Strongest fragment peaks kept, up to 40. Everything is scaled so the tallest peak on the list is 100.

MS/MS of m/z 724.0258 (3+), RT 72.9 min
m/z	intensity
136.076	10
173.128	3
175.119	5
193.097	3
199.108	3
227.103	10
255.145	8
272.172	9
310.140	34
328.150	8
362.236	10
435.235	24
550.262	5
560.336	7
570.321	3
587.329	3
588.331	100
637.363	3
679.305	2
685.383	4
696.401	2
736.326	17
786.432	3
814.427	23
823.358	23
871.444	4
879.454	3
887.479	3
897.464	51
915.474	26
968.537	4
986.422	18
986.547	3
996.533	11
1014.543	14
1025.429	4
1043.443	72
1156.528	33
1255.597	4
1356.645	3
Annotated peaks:
y1 +R	175.119
y2 +P	272.172
y3 +Y	435.235
y4 +D	550.262
y5 +E	679.305
y6 +G	736.326
y7 +S	823.358
y8 +Y	986.422
y9 +G	1043.443
y10 +I	1156.528
y11 +V	1255.597
y12 +T	1356.645
b1 +[+304.2071]-G	362.236
b3 +PE	588.331
b4 +P	685.383
b5 +E	814.427
b6 +T	915.474
b7 +V	1014.543
y2-NH3	255.145
y9-H2O	1025.429
b3-H2O	570.321
b6-H2O	897.464
b7-H2O	996.533
a3	560.336
a5	786.432
a6	887.479
a7	986.547
int PE-CO	199.108
int PE	227.103
int PET-H2O	310.140
int PET	328.150
Y immonium	136.076
Best hit: [+304.2071]-GPEPETVIGYSGEDYPR
Conf.: 0.99
Next best: n/a
Mods: a TMTpro tag on the N-terminus | Theoretical neutral mass: 2169.0551 Da | Precursor mass error: +0.2 ppm | Intensity explained: 96% | Backbone bonds with an ion: 15 of 16 | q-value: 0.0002

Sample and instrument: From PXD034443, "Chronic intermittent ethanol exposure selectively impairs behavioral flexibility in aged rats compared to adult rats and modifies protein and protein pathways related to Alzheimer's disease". Species sampled: Rattus norvegicus. The sample: material: hippocampus; time: young adult (8 weeks old at start); tmt mix: ethanol gavage and water gavage rats; fraction: 9. Peptides were generated by digestion with trypsin. Data were collected on Q Exactive HF.